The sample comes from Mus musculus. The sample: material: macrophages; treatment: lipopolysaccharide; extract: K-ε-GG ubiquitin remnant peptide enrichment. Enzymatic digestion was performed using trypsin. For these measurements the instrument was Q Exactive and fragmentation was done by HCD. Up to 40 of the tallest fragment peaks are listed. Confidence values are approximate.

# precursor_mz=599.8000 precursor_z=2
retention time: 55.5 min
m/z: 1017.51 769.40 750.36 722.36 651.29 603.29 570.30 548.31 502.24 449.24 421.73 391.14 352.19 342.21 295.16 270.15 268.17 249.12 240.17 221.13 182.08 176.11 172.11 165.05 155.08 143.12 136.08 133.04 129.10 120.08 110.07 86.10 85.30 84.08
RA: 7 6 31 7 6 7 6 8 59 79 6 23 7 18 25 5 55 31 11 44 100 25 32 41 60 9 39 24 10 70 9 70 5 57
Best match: FTC(cam)K(gg)VPGLY (prob. 0.99)
Mods: carbamidomethylation on C3 and a diglycine remnant of ubiquitin on K4
Explained intensity: 77%
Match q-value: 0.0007
Measured neutral mass: 1197.585 Da
Termini: one end was not made by the enzyme
Order not fixed by the main ion series: F1-T2, C3-K4, P6-G7
What each peak is:
86.10	imm L/I
120.08	imm F
133.04	imm C(cam)
136.08	imm Y
155.08	int. PG
182.08	y1
221.13	a2
249.12	b2
268.17	int. PGL
295.16	y2
342.21	int. K(gg)V
391.14	b3-H2O
449.24	y4
502.24	int. C(cam)K(gg)V
548.31	y5
603.29	int. TC(cam)K(gg)V
651.29	b4
722.36	a5
750.36	b5
1017.51	b8